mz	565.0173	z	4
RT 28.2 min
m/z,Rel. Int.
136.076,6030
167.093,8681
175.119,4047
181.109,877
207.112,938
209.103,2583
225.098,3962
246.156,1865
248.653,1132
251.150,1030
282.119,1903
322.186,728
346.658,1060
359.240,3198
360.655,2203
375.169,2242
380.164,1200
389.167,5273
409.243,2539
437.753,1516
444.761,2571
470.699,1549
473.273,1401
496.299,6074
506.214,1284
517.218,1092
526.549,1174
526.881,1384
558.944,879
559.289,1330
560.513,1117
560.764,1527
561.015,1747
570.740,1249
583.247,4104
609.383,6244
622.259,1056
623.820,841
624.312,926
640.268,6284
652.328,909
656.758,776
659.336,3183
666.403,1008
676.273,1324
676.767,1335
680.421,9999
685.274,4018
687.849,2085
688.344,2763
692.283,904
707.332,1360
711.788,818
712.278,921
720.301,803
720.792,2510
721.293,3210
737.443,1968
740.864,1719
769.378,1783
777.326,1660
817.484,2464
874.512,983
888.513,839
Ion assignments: 175.119 y1+ +R; 246.156 y2+ +A; 359.240 y3+ +L; 496.299 y4+ +H; 248.653 y4++; 609.383 y5+ +L; 680.421 y6+ +A; 817.484 y7+ +H; 409.243 y7++; 888.513 y8+ +A; 444.761 y8++; 623.820 y11++ +END; 659.336 y12++ +A; 740.864 y13++ +Y; 707.332 y19+++; 225.098 b2+ +HS; 282.119 b3+ +G; 640.268 b6+ +VSD[+57.0215]; 777.326 b7+ +H; 389.167 b7++; 470.699 b8++ +Y; 506.214 b9++ +A; 570.740 b10++ +E; 685.274 b12++ +ND; 720.792 b13++ +A; 526.549 b14+++ +H; 622.259 b6-H2O+; 380.164 b7-H2O++; 676.273 b12-H2O++; 711.788 b13-H2O++; 712.278 b13-NH3++; 560.513 precursor-H2O++++; 560.764 precursor-NH3++++; 181.109 int. AH-CO; 209.103 int. AH; 251.150 int. LH; 322.186 int. HAL; 136.076 immonium Y; 526.881 b14+++ M+1; 561.015 precursor-NH3++++ M+1; 721.293 b13++ M+1
Ranked matches:
1) HSGVSD[+57.0215]HYAENDAHALHLAR (confidence 0.40)
2) H[+57.0215]SGVSDHYAENDAHALHLAR (confidence 0.15)
3) HSGVSDH[+57.0215]YAENDAHALHLAR (confidence 0.10)
4) anything else (confidence 0.35)

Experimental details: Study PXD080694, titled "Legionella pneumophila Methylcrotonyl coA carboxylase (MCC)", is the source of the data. Species listed for the study: Legionella pneumophila subsp. pneumophila and Legionella pneumophila subsp. pneumophila str. Philadelphia 1. The sample: strain: Philadelphia 1 (ATCC 33152); extract: StrepXT affinity purification, SDS-PAGE gel band. Enzyme used for proteolysis: trypsin. Acquired on Orbitrap Exploris 240.